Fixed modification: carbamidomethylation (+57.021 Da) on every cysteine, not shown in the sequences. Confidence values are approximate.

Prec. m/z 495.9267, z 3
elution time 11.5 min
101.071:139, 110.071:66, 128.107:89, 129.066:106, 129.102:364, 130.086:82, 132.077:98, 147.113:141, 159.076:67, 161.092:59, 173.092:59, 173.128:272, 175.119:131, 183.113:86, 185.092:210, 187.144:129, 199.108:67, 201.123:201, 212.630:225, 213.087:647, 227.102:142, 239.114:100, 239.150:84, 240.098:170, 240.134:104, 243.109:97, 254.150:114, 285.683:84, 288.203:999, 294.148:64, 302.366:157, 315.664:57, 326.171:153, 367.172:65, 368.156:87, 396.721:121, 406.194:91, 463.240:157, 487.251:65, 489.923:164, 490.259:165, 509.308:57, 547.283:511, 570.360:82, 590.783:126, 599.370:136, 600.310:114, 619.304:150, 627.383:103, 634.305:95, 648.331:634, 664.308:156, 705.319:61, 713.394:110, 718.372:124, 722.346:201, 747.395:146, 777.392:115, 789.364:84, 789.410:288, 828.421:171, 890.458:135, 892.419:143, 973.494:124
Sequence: QQQKPEVTGSDLR (firm)
Mods: none | Elemental formula: C61H104N20O23 | Intensity explained: 39% | Cleavages seen: 7 of 12 | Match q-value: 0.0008
Fragment annotation: 101.071 is a1 | 175.119 is y1 | 239.114 is b2-H2O | 240.098 is b2-NH3 | 288.203 is y2 | 315.664 is y6-H2O^2 | 326.171 is internal-PEV | 367.172 is b3-H2O | 368.156 is b3-NH3 | 487.251 is y9^2 | 489.923 is precursor-H2O^3 | 490.259 is y4 | 547.283 is y5 | 590.783 is b11-H2O^2 | 648.331 is y6 | 722.346 is b6-NH3 | 747.395 is y7 | 973.494 is y9

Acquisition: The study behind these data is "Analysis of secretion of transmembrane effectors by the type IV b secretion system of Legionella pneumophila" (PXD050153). Organism: Legionella pneumophila. Proteins were digested with trypsin. Acquisition details: instrument Q Exactive, fragmentation HCD.